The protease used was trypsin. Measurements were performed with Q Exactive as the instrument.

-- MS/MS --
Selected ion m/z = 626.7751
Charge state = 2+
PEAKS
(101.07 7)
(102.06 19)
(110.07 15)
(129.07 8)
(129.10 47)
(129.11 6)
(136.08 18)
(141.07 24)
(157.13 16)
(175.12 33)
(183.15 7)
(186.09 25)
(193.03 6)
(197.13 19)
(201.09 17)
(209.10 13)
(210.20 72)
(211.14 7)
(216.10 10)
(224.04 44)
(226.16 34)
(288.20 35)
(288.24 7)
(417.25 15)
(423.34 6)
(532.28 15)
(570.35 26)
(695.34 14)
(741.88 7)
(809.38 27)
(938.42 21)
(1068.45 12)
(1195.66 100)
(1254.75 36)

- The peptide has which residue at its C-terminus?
  R, that is, arginine.

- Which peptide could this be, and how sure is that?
  GGAEENYDELR
Match confidence: confident
Lower-ranked matches: none

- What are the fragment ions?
  102.06	imm. E
136.08	imm. Y
175.12	y1+
186.09	b3+
288.20	y2+
417.25	y3+
532.28	y4+
695.34	y5+
809.38	y6+
938.42	y7+

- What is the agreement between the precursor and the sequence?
  By calculation the m/z is 626.7757, which means an error of -0.9 ppm.

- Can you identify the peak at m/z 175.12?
  The signal at m/z 175.12 corresponds to y1+, namely the last residue (R), charge 1+.

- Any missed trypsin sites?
  No, none.

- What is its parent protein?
  Probable transcriptional regulatory protein YeeI (yeeI, O31509), residues 73 to 83.